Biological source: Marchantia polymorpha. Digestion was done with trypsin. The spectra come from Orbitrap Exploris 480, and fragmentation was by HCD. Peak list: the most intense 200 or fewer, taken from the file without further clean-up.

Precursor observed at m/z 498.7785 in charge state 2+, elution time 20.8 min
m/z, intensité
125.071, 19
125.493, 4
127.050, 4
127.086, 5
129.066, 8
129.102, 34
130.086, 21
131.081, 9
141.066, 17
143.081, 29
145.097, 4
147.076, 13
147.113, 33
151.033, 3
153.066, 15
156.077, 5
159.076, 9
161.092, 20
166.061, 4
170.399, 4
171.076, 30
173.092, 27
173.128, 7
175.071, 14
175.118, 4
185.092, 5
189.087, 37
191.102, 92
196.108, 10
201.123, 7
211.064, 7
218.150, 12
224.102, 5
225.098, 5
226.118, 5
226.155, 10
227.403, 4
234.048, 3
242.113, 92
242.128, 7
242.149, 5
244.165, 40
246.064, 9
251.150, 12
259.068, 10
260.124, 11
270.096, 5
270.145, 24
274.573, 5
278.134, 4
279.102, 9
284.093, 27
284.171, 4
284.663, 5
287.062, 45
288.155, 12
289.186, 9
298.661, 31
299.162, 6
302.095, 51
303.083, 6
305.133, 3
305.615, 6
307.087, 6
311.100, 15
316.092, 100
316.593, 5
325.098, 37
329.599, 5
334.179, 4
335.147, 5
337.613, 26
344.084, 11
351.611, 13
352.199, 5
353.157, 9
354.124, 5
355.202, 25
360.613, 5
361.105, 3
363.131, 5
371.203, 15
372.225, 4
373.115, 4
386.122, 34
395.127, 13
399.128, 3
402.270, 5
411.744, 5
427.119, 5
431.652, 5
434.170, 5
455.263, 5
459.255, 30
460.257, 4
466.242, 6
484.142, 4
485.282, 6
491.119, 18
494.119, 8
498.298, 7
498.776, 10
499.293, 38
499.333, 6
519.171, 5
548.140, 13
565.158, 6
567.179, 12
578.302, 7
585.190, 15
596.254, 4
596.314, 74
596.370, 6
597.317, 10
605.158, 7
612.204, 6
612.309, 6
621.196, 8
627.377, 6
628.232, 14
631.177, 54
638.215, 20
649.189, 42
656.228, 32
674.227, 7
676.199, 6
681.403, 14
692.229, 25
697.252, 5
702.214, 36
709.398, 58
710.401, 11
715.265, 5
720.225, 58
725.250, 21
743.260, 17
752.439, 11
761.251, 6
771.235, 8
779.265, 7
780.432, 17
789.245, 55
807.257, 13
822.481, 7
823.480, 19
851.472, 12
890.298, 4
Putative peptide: SSILHSQPK
Est. probability: 50%
Alternatives: SSLLHSQPK, 50%
Peak labels for the leading candidate: y5 (596.314) | y6 (709.398) | y2 (244.165) | y1-H2O (129.102) | y1 (147.113) | y5++ (298.661) | y4 (459.255) | y6++ (355.202) | b3-H2O (270.145) | y1-NH3 (130.086) | b2 (175.071) | a2 (147.076) | b3 (288.155) | y6 isotope (710.401) | parent++ (498.776) | y2-H2O (226.155) | y5 isotope (597.317) | y7 (822.481) | y5-H2O (578.302) | y5++ isotope (299.162) | y7++ (411.744) | y8++ (455.263) | y3 (372.225) | y4 isotope (460.257)
Another precursor seems to contribute: VRDPQIAAK [z=2] - y2 (218.150) | y3 (289.186) | b3 (371.203) | y4 (402.270) | y6 (627.377) | b7 (780.432) | b8 (851.472)